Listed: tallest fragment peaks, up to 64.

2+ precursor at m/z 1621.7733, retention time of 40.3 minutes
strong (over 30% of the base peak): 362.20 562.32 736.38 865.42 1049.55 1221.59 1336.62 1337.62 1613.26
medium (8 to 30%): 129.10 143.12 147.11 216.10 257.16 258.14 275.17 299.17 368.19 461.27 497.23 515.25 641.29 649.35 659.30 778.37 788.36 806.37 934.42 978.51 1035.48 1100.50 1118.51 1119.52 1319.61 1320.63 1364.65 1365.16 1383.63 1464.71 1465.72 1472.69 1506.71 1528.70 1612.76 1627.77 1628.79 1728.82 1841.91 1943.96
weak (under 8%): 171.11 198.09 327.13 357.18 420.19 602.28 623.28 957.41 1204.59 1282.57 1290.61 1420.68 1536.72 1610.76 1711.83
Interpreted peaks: none
Shortlist: no peptide assigned
Observed mass: 3241.532 Da

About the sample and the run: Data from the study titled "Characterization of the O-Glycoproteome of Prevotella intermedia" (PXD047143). The sample under study is from Prevotella intermedia ATCC 25611 = DSM 20706. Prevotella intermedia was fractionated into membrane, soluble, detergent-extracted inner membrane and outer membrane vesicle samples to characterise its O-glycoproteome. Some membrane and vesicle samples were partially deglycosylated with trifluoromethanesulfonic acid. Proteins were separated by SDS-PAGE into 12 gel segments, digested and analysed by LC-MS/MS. enzyme=trypsin. Mass spectrometer used: Orbitrap Fusion Lumos.